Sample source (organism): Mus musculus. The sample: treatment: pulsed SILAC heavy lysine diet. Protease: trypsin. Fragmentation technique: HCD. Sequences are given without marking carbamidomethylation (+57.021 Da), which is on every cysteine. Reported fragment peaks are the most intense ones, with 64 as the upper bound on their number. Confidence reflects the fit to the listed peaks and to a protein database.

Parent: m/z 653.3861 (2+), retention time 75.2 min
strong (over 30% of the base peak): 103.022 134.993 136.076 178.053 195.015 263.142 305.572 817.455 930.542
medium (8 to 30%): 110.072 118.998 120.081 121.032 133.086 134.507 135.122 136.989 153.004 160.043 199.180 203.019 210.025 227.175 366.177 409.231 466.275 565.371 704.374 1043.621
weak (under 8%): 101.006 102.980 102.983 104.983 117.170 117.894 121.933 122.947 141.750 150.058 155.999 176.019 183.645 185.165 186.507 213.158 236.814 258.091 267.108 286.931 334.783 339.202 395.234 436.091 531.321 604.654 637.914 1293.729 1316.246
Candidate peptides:
1) EHVPQLLLLLM, 0.95
PTMs: none
Calculated monoisotopic mass: 1304.7526 Da
Error: +3.8 ppm
Matched intensity: 28%
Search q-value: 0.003
Cleavage: one end was not made by the enzyme
Order not shown by the fragments: E1-H2, P4-L6
Interpreted peaks:
110.072 → imm H
150.058 → y1
263.142 → y2
267.108 → b2
339.202 → internal PQL
366.177 → b3
409.231 → b7(2+)
565.371 → internal PQLLL
704.374 → b6
817.455 → b7
930.542 → b8
1043.621 → b9